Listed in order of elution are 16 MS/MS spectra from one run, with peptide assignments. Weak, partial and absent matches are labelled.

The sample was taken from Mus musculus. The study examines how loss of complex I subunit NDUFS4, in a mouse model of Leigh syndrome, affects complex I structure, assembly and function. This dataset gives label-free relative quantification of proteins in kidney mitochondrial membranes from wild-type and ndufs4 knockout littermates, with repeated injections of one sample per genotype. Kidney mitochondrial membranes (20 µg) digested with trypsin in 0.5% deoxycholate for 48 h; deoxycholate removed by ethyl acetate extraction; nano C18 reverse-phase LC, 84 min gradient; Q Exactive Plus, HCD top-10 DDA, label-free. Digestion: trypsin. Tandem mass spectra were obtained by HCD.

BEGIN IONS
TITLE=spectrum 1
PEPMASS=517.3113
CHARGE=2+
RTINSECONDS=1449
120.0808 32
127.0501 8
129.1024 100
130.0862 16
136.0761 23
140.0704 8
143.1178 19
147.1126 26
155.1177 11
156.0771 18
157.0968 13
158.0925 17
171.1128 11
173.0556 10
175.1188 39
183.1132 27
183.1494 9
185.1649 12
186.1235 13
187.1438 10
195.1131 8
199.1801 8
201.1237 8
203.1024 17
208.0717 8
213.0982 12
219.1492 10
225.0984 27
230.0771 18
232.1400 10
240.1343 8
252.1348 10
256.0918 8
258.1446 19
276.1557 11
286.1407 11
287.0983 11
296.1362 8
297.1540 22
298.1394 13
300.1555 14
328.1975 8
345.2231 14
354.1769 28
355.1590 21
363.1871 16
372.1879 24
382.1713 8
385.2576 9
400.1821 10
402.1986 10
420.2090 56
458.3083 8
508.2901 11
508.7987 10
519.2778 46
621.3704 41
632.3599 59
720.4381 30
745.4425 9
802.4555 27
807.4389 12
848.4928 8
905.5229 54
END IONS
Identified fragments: 136.0761 (Imm-Y), 158.0925 (y1-NH3), 175.1188 (y1), 186.1235 (b2), 232.1400 (y2), 297.1540 (b3-NH3), 328.1975 (y3-NH3), 345.2231 (y3), 458.3083 (y4), 508.7987 (precursor-NH3^2), 621.3704 (y5), 720.4381 (y6), 848.4928 (y7), 905.5229 (y8)
Best candidate: KGQVYILGR (firm)
Calculated mass: 1032.6080 Da; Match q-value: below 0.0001; Source protein: Argininosuccinate synthase (Ass1, P16460)

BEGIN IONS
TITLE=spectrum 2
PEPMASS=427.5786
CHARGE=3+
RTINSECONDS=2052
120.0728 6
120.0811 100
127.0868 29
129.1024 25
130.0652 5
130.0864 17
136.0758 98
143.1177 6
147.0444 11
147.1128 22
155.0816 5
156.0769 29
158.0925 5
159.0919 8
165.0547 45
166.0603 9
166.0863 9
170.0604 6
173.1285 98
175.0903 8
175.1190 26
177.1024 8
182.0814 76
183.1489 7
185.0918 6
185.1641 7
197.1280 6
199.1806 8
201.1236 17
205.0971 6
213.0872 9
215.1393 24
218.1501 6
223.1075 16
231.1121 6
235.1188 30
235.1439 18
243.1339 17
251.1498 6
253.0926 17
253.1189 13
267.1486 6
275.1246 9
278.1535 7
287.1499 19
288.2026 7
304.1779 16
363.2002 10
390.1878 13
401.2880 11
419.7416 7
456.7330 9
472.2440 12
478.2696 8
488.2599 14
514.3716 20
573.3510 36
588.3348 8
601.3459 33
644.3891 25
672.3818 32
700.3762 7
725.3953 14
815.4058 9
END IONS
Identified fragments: 129.1024 (y1-H2O), 130.0864 (y1-NH3), 147.1128 (y1), 173.1285 (a2), 201.1236 (b2), 218.1501 (y2), 363.2002 (y6^2), 419.7416 (y7^2), 588.3348 (y5), 725.3953 (y6)
Best candidate: SLLEIHEQLAK (good)
Calculated mass: 1279.7136 Da; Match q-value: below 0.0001; Source protein: Solute carrier family 12 member 1 (Slc12a1, P55014)

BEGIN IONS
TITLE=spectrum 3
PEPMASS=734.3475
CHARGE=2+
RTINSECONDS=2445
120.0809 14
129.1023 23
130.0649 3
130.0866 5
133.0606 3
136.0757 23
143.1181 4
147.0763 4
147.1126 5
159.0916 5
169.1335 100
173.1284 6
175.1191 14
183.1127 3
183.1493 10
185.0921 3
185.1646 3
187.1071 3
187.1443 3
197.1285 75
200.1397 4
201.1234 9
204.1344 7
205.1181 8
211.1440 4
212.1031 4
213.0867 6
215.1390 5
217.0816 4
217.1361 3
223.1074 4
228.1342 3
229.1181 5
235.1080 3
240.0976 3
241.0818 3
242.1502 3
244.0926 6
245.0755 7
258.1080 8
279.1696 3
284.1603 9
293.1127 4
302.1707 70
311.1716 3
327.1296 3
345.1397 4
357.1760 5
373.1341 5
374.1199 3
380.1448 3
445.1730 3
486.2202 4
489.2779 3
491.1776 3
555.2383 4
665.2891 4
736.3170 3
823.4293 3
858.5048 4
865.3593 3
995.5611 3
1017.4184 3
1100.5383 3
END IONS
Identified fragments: 136.0757 (Imm-Y), 187.1071 (y2-H2O), 201.1234 (a2), 205.1181 (y2), 229.1181 (b2), 284.1603 (y3-H2O), 302.1707 (y3), 327.1296 (internal QES-H2O), 345.1397 (internal QES), 357.1760 (b3), 373.1341 (internal DQE), 380.1448 (internal ESY), 486.2202 (b4), 555.2383 (b5-H2O), 736.3170 (b6), 865.3593 (b7)
Best candidate: LDQESYETSIPVS (firm)
Calculated mass: 1466.6777 Da; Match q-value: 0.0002; Source protein: Cadherin-16 (Cdh16, O88338)

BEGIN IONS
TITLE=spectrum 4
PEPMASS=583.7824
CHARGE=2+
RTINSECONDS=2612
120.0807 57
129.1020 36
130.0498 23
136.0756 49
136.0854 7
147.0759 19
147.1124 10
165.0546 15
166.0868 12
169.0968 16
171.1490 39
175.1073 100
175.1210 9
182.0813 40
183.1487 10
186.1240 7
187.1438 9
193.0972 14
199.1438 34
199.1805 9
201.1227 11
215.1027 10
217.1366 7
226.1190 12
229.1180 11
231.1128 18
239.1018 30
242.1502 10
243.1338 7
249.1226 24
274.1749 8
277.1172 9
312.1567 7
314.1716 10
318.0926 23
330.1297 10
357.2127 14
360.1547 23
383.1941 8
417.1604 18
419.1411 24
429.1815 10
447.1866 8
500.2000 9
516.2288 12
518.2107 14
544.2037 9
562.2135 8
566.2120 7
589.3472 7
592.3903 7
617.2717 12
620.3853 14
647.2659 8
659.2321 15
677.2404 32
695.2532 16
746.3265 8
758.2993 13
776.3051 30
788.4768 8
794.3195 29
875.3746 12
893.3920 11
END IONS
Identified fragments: 120.0807 (Imm-F), 175.1073 (y2), 249.1226 (a2), 274.1749 (y3), 277.1172 (b2), 314.1716 (internal DVV), 318.0926 (internal SDD), 330.1297 (internal DDV), 360.1547 (b3-H2O), 417.1604 (internal SDDV), 419.1411 (internal TSDD), 447.1866 (b4-H2O), 562.2135 (b5-H2O), 677.2404 (b6-H2O), 695.2532 (b6), 776.3051 (b7-H2O), 794.3195 (b7), 875.3746 (b8-H2O), 893.3920 (b8)
Best candidate: EFTSDDVVVVG (firm)
Calculated mass: 1165.5503 Da; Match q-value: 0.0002; Source protein: Cytochrome b-c1 complex subunit Rieske, mitochondrial (Uqcrfs1, Q9CR68)

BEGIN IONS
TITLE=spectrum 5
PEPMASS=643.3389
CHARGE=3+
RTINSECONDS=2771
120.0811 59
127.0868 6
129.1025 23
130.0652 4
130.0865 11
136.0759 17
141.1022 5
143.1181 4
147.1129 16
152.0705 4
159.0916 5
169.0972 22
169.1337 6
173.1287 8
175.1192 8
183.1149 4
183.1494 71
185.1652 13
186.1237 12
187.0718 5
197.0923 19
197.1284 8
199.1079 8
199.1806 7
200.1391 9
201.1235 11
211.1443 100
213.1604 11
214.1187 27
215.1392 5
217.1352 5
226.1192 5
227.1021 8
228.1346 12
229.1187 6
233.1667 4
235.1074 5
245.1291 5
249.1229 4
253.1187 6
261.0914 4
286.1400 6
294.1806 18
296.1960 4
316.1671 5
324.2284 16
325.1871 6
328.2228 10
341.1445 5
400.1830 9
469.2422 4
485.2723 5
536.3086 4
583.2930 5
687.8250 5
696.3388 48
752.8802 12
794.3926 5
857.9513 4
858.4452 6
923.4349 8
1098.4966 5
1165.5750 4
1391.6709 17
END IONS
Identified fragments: 120.0811 (Imm-F), 129.1025 (y1-H2O), 130.0865 (y1-NH3), 147.1129 (y1), 186.1237 (a2), 197.0923 (b2-NH3), 214.1187 (b2), 294.1806 (y2), 324.2284 (internal PLI), 325.1871 (internal NPL), 341.1445 (internal PEN), 469.2422 (internal PENK), 536.3086 (y4), 583.2930 (y9^2), 687.8250 (y11-NH3^2), 696.3388 (y11^2), 752.8802 (y12^2), 794.3926 (y6), 857.9513 (y14^2), 858.4452 (y14^2 isotope), 923.4349 (y7), 1165.5750 (y9), 1391.6709 (y11)
Best candidate: VNPLIPENKEEEELFK (firm)
Calculated mass: 1926.9939 Da; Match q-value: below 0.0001; Source protein: Acyl-coenzyme A thioesterase 9, mitochondrial (Acot9, Q9R0X4)

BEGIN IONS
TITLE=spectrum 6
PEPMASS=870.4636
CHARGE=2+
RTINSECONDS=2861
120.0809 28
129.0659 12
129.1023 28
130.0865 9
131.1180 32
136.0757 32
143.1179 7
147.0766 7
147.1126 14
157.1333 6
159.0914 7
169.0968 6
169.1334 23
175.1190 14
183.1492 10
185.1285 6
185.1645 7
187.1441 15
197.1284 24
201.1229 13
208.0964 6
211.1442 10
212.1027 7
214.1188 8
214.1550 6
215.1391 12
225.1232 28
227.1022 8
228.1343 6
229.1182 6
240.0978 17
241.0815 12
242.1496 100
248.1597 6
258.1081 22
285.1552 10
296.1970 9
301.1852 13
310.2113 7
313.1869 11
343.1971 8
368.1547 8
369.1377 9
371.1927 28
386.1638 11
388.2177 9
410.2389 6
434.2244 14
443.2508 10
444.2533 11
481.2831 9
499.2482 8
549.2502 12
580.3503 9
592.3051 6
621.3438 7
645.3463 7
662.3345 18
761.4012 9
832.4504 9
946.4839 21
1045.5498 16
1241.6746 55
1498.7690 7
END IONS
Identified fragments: 129.1023 (y1-H2O), 130.0865 (y1-NH3), 147.1126 (y1), 169.1334 (internal PV-CO), 197.1284 (internal PV), 201.1229 (internal ID-CO), 214.1188 (internal VN), 214.1550 (a2), 225.1232 (b2-NH3), 229.1182 (internal ID), 240.0978 (internal QE-H2O), 242.1496 (b2), 248.1597 (y2), 258.1081 (internal QE), 285.1552 (internal VNA), 296.1970 (internal PVV), 301.1852 (y3-H2O), 313.1869 (internal VVN), 343.1971 (a3), 368.1547 (internal QEQ-H2O), 371.1927 (b3), 386.1638 (internal QEQ), 410.2389 (internal PVVN), 434.2244 (y4), 499.2482 (b4), 549.2502 (y5), 621.3438 (y12^2), 662.3345 (y6), 761.4012 (y7), 946.4839 (y9), 1045.5498 (y10), 1241.6746 (y12), 1498.7690 (y14)
Best candidate: LQEQPVVNAVIDDATK (firm)
Calculated mass: 1738.9101 Da; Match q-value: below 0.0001; Source protein: Dihydrolipoyllysine-residue succinyltransferase component of 2-oxoglutarate dehydrogenase complex, mitochondrial (Dlst, Q9D2G2)

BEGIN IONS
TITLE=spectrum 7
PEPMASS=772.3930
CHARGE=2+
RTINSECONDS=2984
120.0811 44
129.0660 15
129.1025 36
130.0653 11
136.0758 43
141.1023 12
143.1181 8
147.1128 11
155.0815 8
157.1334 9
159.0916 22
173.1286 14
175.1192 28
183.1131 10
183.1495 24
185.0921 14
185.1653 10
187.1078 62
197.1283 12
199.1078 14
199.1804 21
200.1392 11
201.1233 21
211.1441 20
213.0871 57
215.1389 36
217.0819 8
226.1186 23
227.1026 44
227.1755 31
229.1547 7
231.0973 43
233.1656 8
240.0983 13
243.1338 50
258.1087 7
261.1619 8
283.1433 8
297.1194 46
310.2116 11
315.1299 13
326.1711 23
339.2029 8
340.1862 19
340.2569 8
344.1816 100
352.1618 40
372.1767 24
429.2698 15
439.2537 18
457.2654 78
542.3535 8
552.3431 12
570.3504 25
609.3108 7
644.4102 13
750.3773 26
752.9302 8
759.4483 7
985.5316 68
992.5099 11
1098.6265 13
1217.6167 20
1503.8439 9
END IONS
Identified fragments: 175.1192 (y1), 240.0983 (b2-H2O), 258.1087 (b2), 297.1194 (b3-H2O), 315.1299 (b3), 644.4102 (y6), 985.5316 (y9), 1098.6265 (y10)
Best candidate: EQGMLPEDLSGVIR (good)
Calculated mass: 1542.7712 Da; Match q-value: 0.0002; Source protein: Guanine nucleotide-binding protein G(i) subunit alpha-2 (Gnai2, P08752)

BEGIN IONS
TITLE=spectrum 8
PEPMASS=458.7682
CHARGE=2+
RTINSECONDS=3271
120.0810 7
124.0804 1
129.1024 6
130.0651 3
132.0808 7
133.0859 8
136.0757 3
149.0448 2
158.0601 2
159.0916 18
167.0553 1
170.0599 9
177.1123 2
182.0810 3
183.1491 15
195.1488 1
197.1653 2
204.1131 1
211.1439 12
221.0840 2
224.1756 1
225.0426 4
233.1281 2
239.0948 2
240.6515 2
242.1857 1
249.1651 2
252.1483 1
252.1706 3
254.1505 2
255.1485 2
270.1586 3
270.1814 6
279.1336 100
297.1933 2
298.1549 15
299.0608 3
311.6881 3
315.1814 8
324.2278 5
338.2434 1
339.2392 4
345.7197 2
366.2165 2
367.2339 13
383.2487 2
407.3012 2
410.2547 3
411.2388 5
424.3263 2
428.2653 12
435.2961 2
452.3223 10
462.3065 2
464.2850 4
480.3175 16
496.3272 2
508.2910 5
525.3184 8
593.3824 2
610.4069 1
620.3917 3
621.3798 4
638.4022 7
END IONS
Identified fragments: 136.0757 (Imm-Y), 159.0916 (Imm-W), 182.0810 (y1), 183.1491 (internal LP-CO), 211.1439 (internal LP), 242.1857 (internal KL), 279.1336 (y2), 298.1549 (b2-NH3), 315.1814 (b2), 324.2278 (internal LPI), 339.2392 (internal KLP), 410.2547 (b3-H2O), 411.2388 (b3-NH3), 428.2653 (b3), 452.3223 (internal KLPI), 508.2910 (b4-NH3), 525.3184 (b4), 610.4069 (a5), 620.3917 (b5-H2O), 621.3798 (b5-NH3), 638.4022 (b5)
Best candidate: WKLPIPY (good)
Calculated mass: 915.5218 Da; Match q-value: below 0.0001; Source protein: Meprin A subunit alpha (Mep1a, P28825)

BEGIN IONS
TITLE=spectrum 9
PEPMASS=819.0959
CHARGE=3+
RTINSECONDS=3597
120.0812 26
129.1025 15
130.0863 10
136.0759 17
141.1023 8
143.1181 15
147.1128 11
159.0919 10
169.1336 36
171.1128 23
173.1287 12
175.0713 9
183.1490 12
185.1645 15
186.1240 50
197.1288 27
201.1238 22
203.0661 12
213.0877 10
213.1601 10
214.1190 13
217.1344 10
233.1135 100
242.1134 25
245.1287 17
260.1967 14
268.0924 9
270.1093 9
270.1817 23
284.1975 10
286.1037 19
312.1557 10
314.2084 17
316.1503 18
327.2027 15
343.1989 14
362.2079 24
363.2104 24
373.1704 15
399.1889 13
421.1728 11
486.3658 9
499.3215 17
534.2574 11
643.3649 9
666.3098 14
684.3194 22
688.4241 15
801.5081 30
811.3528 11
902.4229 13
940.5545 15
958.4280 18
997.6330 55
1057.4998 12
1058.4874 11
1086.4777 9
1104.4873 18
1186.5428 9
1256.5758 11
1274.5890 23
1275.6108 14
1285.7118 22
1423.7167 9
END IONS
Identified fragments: 120.0812 (Imm-F), 129.1025 (y1-H2O), 130.0863 (y1-NH3), 147.1128 (y1), 175.0713 (a2), 203.0661 (b2), 260.1967 (y2), 286.1037 (b3-H2O), 316.1503 (internal LSD), 343.1989 (internal TIQ), 373.1704 (internal VEGS), 399.1889 (b4-H2O), 486.3658 (y4), 499.3215 (y9^2), 688.4241 (y6), 801.5081 (y7), 811.3528 (b7), 958.4280 (b8), 997.6330 (y9), 1057.4998 (b9), 1186.5428 (b10)
Best candidate: DSTIQEHFVEGSQPVLSDLLLK (firm)
Calculated mass: 2454.2642 Da; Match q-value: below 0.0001

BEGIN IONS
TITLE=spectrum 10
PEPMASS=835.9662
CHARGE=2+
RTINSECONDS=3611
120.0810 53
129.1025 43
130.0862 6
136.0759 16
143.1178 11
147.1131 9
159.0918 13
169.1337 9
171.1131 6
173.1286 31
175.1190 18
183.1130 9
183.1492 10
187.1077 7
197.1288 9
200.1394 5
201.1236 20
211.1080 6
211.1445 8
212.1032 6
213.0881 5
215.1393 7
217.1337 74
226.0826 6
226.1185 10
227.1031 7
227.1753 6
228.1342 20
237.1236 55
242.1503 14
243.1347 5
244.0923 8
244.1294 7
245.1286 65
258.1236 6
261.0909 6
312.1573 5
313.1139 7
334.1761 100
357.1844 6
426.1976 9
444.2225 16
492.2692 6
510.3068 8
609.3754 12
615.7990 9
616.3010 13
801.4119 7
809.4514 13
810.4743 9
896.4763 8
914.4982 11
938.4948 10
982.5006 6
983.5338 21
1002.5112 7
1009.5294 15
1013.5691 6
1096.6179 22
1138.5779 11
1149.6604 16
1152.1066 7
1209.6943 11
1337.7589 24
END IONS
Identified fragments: 120.0810 (Imm-F), 136.0759 (Imm-Y), 237.1236 (y2), 334.1761 (y3), 444.2225 (y4-H2O), 492.2692 (b10^2), 510.3068 (b5), 609.3754 (b6), 983.5338 (b10), 1096.6179 (b11), 1209.6943 (b12), 1337.7589 (b13)
Best candidate: KGPNIVGPYGILQPFA (good)
Calculated mass: 1669.9192 Da; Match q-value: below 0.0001

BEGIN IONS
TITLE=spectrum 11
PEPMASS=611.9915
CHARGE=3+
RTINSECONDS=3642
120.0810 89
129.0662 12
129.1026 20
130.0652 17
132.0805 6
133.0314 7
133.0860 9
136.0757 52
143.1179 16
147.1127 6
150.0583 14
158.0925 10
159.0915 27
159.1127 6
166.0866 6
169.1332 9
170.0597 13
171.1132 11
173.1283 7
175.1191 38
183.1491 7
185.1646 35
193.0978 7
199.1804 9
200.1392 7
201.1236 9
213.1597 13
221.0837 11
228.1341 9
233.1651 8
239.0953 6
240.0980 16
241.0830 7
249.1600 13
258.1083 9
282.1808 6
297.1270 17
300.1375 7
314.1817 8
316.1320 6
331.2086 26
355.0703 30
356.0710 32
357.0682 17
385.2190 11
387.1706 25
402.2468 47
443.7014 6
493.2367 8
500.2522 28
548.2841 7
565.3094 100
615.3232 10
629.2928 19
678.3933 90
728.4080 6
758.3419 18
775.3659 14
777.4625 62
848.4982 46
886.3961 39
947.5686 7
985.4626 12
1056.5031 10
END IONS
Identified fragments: none
Best candidate: no confident match

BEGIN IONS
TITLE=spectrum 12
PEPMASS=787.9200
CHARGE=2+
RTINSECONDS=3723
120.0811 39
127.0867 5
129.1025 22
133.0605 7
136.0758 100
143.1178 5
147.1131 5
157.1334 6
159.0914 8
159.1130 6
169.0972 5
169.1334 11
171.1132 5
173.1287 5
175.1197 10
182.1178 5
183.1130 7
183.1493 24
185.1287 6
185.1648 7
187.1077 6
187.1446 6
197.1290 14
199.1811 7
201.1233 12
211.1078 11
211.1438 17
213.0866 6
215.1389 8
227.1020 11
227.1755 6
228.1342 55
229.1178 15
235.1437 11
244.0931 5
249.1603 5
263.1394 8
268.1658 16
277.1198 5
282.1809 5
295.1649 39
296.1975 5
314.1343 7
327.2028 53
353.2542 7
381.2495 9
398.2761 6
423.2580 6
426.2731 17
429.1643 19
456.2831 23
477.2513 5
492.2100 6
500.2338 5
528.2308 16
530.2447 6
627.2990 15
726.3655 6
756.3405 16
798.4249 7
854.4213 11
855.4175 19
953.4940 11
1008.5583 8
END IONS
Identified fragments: 136.0758 (Imm-Y), 211.1078 (b2-NH3), 228.1342 (b2), 295.1649 (y2), 296.1975 (internal VVP), 314.1343 (internal PES), 327.2028 (b3), 398.2761 (a4), 426.2731 (b4), 429.1643 (internal PESD), 528.2308 (internal PESDV), 627.2990 (internal PESDVV), 854.4213 (b8), 953.4940 (b9)
Best candidate: VQVVPESDVVEVYL (good)
Calculated mass: 1573.8239 Da; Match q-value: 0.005; Source protein: Mitochondrial inner membrane m-AAA protease component paraplegin (Spg7, Q3ULF4)

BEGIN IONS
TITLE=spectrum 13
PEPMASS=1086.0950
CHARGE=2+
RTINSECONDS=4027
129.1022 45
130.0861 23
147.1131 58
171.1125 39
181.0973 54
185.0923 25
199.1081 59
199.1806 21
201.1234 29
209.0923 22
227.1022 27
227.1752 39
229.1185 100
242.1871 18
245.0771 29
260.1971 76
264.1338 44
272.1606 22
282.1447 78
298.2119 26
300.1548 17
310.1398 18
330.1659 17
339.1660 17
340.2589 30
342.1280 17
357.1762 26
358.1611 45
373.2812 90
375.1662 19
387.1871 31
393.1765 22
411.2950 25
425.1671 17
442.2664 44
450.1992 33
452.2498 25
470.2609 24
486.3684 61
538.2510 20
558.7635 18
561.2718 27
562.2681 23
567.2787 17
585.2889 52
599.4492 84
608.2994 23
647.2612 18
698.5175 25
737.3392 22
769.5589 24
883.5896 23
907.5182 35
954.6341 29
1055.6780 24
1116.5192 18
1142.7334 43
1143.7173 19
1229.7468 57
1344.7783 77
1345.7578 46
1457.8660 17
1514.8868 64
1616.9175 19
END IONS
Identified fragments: 129.1022 (y1-H2O), 130.0861 (y1-NH3), 147.1131 (y1), 171.1125 (internal GL), 181.0973 (internal PT-H2O), 199.1081 (internal PT), 199.1806 (internal LL-CO), 201.1234 (a2), 209.0923 (internal EP-H2O), 227.1022 (internal EP), 227.1752 (internal LL), 229.1185 (b2), 242.1871 (y2-H2O), 245.0771 (internal DE), 260.1971 (y2), 272.1606 (internal TGL), 282.1447 (internal PTT-H2O), 300.1548 (internal PTT), 330.1659 (a3), 340.2589 (internal LLL), 342.1280 (internal DEP), 357.1762 (internal PTTG), 358.1611 (b3), 373.2812 (y3), 387.1871 (internal TGLD), 470.2609 (internal PTTGL), 486.3684 (y4), 538.2510 (b5-H2O), 585.2889 (internal PTTGLD), 599.4492 (y5), 698.5175 (y6), 769.5589 (y7), 883.5896 (y8), 907.5182 (y18^2), 954.6341 (y9), 1055.6780 (y10), 1229.7468 (y12), 1344.7783 (y13), 1457.8660 (y14), 1514.8868 (y15)
Best candidate: LDEPTTGLDSSTANAVLLLLK (firm)
Calculated mass: 2170.1733 Da; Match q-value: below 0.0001; Source protein: Broad substrate specificity ATP-binding cassette transporter ABCG2 (Abcg2, Q7TMS5)

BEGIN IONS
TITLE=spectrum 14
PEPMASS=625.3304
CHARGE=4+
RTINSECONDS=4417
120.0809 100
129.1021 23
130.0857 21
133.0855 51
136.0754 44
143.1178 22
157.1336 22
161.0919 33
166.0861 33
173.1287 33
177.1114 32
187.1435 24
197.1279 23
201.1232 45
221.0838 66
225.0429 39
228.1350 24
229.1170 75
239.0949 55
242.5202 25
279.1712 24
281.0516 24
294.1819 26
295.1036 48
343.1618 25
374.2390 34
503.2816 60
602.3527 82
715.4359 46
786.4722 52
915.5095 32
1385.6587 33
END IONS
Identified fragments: 129.1021 (y1-H2O), 130.0857 (y1-NH3), 161.0919 (a2), 343.1618 (internal VEN), 374.2390 (y3), 503.2816 (y4), 602.3527 (y5), 715.4359 (y6), 786.4722 (y7), 915.5095 (y8), 1385.6587 (b14)
Best candidate: TSTDAASVVHSTDLVVEAIVENLK (good)
Calculated mass: 2497.2912 Da; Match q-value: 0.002; Source protein: Hydroxyacyl-coenzyme A dehydrogenase, mitochondrial (Hadh, Q61425)

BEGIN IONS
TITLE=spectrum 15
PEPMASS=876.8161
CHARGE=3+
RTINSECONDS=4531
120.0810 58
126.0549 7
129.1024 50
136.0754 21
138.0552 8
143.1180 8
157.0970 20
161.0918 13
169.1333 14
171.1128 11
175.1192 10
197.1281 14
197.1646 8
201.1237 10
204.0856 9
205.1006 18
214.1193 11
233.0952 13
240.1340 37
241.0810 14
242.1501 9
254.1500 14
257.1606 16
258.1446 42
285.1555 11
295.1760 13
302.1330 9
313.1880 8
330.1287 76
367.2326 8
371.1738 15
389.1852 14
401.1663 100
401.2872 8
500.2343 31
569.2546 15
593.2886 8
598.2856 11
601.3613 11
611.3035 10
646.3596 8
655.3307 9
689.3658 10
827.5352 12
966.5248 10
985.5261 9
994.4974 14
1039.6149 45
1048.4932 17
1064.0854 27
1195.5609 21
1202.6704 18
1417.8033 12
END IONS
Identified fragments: 129.1024 (a2), 136.0754 (Imm-Y), 157.0970 (b2), 175.1192 (y1), 240.1340 (b3-H2O), 254.1500 (internal PVG), 258.1446 (b3), 302.1330 (internal DVS), 367.2326 (internal LPVG), 371.1738 (b4-H2O), 389.1852 (b4), 401.2872 (y3), 601.3613 (y5), 611.3035 (internal PVGLED), 827.5352 (y7), 1039.6149 (y9), 1064.0854 (y19^2), 1202.6704 (y10), 1417.8033 (y12)
Best candidate: GVTMLPVGLEDVSKYPDLIAELLR (good)
Calculated mass: 2627.4244 Da; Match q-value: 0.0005; Source protein: Dipeptidase 1 (Dpep1, P31428)

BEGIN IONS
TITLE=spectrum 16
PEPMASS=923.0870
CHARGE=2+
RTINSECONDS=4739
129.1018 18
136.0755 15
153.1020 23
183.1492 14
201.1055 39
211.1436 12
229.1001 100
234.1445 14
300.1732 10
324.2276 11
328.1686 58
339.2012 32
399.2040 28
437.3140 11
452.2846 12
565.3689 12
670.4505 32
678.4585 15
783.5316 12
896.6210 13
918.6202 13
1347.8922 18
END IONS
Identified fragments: 129.1018 (y1-H2O), 153.1020 (b2-H2O), 234.1445 (y2), 324.2276 (internal ILP), 328.1686 (internal VPM), 339.2012 (internal PLQ), 399.2040 (b4), 437.3140 (internal IILP), 452.2846 (internal PLQI), 565.3689 (internal PLQII), 670.4505 (y6), 678.4585 (internal PLQIIL), 783.5316 (y7), 896.6210 (y8), 1347.8922 (y12)
Best candidate: AVPMVPLQIILPLLISK (good)
Calculated mass: 1844.1573 Da; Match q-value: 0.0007; Source protein: Acetyl-coenzyme A transporter 1 (Slc33a1, Q99J27)